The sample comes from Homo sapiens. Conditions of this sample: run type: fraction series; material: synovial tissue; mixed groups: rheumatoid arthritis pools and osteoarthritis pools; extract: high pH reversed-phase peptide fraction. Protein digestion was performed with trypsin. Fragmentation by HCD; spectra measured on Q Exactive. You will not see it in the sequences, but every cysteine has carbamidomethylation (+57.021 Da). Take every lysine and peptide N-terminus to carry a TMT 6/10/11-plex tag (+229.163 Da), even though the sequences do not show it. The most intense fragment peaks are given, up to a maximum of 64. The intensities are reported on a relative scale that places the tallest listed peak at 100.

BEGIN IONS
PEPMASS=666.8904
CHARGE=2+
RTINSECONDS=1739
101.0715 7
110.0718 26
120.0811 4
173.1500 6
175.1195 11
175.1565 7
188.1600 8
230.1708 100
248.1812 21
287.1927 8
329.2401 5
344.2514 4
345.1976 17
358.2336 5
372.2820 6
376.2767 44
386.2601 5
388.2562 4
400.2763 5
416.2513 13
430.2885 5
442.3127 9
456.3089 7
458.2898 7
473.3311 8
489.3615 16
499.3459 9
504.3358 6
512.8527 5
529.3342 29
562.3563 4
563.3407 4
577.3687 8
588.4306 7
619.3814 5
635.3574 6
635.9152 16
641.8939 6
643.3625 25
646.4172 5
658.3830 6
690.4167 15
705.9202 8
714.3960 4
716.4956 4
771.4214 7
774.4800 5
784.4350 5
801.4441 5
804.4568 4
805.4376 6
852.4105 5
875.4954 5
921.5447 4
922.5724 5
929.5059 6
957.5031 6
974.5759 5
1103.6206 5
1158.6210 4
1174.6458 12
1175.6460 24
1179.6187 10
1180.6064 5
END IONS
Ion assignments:
- imm Q, 101.0715
- cleaved tag, 230.1708
- b(1), 287.1927
- a(2), 372.2820
- y(1), 376.2767
- b(2), 400.2763
- y(2), 562.3563
- y(3), 619.3814
- b(4), 643.3625
- y(4), 690.4167
- b(5), 714.3960
- b(6), 771.4214
- y(5), 805.4376
- a(7), 929.5059
- b(7), 957.5031
ID: GLQDAGWK
Confidence: firm
Modified residues: only the fixed ones | Mass error: +4.4 ppm | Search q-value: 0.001 | Protein: RUS family member 1 (RUSF1, Q96GQ5) | Organism: Homo sapiens | Precursor neutral mass: 1331.766 Da | Order taken from the database: none